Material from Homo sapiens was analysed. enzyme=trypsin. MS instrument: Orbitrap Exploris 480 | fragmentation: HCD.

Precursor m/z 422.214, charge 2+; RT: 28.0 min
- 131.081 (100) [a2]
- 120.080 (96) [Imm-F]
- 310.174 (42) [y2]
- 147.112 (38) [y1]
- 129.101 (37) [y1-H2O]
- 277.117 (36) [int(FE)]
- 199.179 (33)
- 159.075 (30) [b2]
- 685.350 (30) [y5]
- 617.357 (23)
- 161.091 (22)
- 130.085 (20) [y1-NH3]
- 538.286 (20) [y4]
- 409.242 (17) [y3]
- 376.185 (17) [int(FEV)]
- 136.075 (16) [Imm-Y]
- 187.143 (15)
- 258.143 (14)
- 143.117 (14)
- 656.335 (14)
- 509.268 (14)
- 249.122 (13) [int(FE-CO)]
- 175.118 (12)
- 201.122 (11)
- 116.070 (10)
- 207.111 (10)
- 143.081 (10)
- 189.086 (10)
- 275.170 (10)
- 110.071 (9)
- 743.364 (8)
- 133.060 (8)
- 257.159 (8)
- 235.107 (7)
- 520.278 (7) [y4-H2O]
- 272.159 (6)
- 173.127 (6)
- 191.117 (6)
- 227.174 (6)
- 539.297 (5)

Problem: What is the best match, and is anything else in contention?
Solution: SAFEVYK
Confidence: almost certain
Alternatives: none

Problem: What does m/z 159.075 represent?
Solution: The annotation at m/z 159.075 is b2, which stands for the first 2 residues (SA), charge 1+.

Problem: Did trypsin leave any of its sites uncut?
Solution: Missed cleavages: none.